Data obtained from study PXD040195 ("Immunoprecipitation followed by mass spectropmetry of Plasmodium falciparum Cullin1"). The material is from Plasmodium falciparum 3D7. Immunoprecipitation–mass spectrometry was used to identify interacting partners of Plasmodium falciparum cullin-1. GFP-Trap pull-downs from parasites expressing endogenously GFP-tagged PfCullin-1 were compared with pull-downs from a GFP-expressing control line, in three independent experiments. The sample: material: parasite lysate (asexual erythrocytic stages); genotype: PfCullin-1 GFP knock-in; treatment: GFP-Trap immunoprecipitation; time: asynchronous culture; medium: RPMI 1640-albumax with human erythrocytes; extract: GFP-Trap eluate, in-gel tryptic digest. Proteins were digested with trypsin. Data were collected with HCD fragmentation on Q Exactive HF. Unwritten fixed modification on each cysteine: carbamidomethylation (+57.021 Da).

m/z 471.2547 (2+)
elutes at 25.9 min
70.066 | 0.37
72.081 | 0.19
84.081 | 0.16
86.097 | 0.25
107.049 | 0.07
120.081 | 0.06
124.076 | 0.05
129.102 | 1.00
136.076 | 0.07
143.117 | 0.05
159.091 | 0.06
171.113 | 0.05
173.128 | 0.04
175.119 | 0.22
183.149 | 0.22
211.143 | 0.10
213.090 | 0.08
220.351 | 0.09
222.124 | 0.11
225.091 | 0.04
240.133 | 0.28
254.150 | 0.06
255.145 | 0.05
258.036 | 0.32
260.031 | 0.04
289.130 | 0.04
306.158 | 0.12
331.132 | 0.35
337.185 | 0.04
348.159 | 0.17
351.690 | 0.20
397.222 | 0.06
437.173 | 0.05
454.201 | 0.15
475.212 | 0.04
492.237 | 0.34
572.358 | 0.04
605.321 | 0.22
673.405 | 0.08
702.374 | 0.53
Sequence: [Gln->pyro-Glu]-QKPLWMR
Confidence in the match: secure
Other possibilities: none found
Modified residues: cyclisation to pyroglutamate on the N-terminus
Formula: C44H68N12O9S
Theoretical neutral mass: 940.4953 Da
Mass error: -0.5 ppm
Intensity explained: 52%
Cleavages seen: 5 of 6
From protein: Heat shock protein 90 (PF3D7_0708400, Q8IC05)
Residues: 312-318
Species: Plasmodium falciparum
Labelled peaks: 70.07: imm P, 84.08: imm K-NH3, 86.10: imm L/I, 159.09: imm W, 175.12: y(1), 183.15: int. PL-CO, 211.14: int. PL, 222.12: b(2)-H2O, 240.13: b(2), 289.13: y(2)-NH3, 306.16: y(2), 337.19: b(3), 351.69: y(5)(2+), 397.22: int. PLW, 475.21: y(3)-NH3, 492.24: y(3), 605.32: y(4), 702.37: y(5)